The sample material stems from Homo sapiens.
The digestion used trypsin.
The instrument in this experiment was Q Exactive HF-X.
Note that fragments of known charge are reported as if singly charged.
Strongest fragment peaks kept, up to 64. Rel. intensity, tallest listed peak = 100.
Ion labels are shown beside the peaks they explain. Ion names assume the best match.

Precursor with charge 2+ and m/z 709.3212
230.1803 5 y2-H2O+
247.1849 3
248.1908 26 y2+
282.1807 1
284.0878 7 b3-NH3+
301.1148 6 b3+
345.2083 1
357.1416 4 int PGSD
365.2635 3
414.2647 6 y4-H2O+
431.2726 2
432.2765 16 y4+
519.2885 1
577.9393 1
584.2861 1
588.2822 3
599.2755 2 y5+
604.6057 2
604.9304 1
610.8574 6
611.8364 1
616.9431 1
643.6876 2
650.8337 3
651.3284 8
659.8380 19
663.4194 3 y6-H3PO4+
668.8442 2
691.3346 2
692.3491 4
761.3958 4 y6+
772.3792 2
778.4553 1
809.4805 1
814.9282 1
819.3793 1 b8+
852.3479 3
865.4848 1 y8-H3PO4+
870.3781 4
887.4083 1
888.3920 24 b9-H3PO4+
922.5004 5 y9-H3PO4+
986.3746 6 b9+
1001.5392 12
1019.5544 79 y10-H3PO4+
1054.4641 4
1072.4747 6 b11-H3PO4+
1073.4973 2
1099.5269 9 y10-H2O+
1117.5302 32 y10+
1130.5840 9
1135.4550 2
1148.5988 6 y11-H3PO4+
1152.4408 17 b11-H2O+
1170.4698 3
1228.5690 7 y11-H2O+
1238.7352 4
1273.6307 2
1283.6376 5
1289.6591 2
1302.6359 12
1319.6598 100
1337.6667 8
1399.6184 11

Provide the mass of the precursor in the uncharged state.
1416.628 Da; that is (m/z − 1.00728) times 2.

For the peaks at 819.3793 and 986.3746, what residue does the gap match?
The two peaks differ by 166.9953; this matches serine (S) with phosphorylation, residue mass 166.9984.

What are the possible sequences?
- GNEPGSDR[Label:13C(6)]S[Phospho]PSPK[Label:2H(4)] | 99%

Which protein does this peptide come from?
Isoform 5 of Regulation of nuclear pre-mRNA domain-containing protein 2 (RPRD2, Q5VT52-5), residues 894 to 906.

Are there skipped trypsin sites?
Missed sites: 0.

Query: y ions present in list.
y2, y4, y5, y6 and y10.

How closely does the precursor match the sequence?
The deviation from the calculated m/z of 709.3213 is -0.1 ppm.